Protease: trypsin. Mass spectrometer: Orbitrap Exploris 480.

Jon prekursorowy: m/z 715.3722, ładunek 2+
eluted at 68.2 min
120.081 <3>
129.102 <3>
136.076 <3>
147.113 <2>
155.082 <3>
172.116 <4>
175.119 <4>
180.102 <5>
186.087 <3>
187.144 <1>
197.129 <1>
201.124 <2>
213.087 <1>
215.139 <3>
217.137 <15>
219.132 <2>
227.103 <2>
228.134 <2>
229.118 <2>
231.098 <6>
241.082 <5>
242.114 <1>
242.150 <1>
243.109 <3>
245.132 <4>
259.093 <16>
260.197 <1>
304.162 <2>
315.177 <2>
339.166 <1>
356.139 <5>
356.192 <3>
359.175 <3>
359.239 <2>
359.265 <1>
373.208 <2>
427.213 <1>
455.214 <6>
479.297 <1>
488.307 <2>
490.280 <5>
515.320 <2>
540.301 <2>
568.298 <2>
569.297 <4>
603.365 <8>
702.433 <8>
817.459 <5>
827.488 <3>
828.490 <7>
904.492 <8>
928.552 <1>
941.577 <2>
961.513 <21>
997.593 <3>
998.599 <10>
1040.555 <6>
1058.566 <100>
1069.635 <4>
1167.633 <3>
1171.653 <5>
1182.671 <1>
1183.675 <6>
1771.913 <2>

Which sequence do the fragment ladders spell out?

The precursor at m/z 715.3722 with charge 2+ has a neutral mass of 1428.730 Da.

From the C-terminus, the y series, with water plus one proton (19.018) as its origin:
y1 175.119: +156.101 = R
y3 359.239: +184.120 = maybe A + L/I; order not shown
y4 490.280: +131.041 = M
y5 603.365: +113.085 = L/I
y6 702.433: +99.068 = V
y7 817.459: +115.026 = D
y8 904.492: +87.033 = S
y9 961.513: +57.021 = G
y10 1058.566: +97.053 = P
y11 1171.653: +113.087 = L/I
Step from the final y ion to the whole peptide (MH+): 258.08 = a gap consistent with E + E

The steps fix {258.08}LPGSDVLM{184.120}R, where a mass stands for residues that they leave open. L is written for L/I.

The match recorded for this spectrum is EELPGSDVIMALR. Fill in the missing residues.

Gap 258.08 -> EE (258.085)
Gap 184.120 -> AL (184.121)
Peptide mass: 1428.728 Da (calculated).

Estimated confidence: 0.99
Annotation:
175.119 → y1
359.239 → y3
490.280 → y4
603.365 → y5
702.433 → y6
817.459 → y7
904.492 → y8
961.513 → y9
1058.566 → y10
1171.653 → y11
259.093 → b2
1040.555 → y10-H2O
241.082 → b2-H2O
231.098 → a2
155.082 → PG internal
217.137 → IM-CO internal
242.114 → PGS internal
245.132 → IM internal